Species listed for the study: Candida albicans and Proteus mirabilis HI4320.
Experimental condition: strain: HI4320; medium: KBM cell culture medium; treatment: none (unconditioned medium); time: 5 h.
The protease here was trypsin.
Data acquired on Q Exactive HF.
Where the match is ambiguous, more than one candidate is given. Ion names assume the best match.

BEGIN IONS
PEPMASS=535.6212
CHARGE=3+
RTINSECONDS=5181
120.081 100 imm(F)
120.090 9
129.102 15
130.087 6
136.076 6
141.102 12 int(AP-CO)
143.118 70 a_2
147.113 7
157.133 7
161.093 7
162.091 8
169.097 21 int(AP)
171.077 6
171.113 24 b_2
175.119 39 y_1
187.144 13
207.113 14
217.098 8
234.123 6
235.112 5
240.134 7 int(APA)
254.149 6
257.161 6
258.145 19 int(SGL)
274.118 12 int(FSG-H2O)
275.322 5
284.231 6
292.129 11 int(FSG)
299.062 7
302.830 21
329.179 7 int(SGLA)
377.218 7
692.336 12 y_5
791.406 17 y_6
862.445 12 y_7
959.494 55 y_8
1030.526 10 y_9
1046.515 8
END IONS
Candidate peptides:
- AVFSGLAPAVEEMKR [almost certain]
Mods: none
Intensity explained: 70%
Bonds covered: 7 of 14
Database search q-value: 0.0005
From protein: Pyridoxine 5'-phosphate synthase (pdxJ, B4F044)
Residues: 222-236
Stretches of unproven order: A1-V2, F3-L6, E11-K14